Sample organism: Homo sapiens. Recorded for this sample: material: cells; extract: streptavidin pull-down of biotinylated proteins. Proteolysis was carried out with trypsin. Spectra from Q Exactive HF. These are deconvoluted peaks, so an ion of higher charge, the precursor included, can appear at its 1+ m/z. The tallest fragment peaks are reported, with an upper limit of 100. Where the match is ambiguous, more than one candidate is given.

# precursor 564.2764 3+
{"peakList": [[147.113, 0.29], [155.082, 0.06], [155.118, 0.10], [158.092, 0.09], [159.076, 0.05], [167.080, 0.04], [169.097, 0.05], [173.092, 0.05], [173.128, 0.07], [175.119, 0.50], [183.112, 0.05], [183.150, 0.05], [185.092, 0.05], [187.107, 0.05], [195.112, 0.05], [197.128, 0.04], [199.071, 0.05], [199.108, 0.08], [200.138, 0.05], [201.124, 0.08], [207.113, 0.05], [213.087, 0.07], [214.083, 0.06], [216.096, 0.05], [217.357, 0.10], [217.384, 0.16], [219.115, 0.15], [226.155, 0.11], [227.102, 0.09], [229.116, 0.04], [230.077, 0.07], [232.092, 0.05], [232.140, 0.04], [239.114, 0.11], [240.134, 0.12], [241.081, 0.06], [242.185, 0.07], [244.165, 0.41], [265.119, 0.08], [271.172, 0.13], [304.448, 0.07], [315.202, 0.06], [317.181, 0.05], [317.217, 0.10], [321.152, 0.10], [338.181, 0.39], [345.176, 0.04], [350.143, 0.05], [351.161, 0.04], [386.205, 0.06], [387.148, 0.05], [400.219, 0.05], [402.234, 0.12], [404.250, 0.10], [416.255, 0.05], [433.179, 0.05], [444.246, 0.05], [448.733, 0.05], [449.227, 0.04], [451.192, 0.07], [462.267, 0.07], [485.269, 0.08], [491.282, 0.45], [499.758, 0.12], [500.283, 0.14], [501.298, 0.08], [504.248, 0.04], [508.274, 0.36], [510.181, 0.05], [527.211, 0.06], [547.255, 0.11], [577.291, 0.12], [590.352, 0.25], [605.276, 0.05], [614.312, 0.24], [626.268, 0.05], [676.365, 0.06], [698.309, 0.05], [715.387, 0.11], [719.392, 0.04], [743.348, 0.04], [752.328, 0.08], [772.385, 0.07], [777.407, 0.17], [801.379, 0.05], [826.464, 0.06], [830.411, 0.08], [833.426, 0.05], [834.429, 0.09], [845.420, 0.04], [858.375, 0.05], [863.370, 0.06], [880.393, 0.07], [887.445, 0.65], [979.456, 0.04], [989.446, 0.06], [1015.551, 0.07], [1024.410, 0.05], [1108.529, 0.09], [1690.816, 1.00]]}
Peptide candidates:
* KEQVEEDNEVSSGLK [99%]
Modified residues: none | Calculated monoisotopic mass: 1689.8057 Da | Backbone bonds with an ion: 11 of 14 | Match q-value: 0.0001 | Protein: Golgin subfamily B member 1 (GOLGB1, Q14789) | Residues: 946-960 | Residues whose order the peaks leave open: K1-Q3, G13-L14
Identified fragments:
| m/z | ion |
|---|---|
| 147.113 | y1 |
| 185.092 | b3-NH3++ |
| 240.134 | b2-H2O |
| 242.185 | y2-H2O |
| 317.217 | y3 |
| 386.205 | b3 |
| 404.250 | y4 |
| 485.269 | b4 |
| 491.282 | y5 |
| 590.352 | y6 |
| 614.312 | b5 |
| 719.392 | y7 |
| 743.348 | b6 |
| 833.426 | y8 |
| 858.375 | b7 |
| 1690.816 | prec |